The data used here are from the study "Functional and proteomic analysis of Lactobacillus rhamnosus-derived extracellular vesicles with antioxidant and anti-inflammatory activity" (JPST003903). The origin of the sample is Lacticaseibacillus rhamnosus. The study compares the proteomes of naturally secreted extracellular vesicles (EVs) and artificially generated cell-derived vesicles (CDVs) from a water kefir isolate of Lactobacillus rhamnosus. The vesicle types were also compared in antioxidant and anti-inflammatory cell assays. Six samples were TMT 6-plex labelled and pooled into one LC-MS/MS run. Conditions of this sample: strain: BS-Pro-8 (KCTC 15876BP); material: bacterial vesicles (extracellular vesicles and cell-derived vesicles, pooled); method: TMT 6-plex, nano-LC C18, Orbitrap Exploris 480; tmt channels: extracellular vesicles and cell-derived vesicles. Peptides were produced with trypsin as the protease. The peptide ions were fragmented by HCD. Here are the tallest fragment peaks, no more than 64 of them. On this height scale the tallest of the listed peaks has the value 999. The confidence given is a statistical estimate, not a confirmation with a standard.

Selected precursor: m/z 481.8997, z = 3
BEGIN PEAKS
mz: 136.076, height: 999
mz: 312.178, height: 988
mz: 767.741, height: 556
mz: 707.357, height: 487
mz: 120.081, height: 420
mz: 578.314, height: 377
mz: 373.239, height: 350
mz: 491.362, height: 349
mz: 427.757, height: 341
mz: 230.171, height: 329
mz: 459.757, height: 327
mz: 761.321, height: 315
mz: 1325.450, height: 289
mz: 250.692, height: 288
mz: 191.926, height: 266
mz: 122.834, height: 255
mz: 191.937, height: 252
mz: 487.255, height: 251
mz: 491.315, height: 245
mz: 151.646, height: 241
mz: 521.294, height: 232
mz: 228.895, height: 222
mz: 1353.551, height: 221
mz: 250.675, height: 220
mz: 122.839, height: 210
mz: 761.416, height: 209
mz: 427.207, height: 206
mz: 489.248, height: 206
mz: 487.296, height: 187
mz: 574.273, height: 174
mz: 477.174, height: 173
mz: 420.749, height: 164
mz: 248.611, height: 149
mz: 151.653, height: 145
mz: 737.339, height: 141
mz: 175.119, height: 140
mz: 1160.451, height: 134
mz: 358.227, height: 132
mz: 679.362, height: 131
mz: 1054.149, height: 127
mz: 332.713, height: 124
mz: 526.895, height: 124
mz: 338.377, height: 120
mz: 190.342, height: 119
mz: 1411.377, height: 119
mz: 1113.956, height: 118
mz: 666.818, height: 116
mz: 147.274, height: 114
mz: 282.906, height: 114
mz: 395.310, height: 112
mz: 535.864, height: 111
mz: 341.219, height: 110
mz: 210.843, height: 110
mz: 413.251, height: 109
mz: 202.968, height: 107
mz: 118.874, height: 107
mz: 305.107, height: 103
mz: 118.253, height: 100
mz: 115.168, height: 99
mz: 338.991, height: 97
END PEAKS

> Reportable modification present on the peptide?
Yes, specifically a TMT 6/10/11-plex tag on the N-terminus and deamidation on N8.

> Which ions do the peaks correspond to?
120.081	immonium F
136.076	immonium Y
175.119	y1+
230.171	intact tag
312.178	y2+
358.227	b2+
427.207	y3+
521.294	b3+
574.273	y4+
578.314	b4+
679.362	a5+
707.357	b5+
737.339	y5+

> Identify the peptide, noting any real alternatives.
(tmt)-AGYGEYFN(deam)HR (0.99)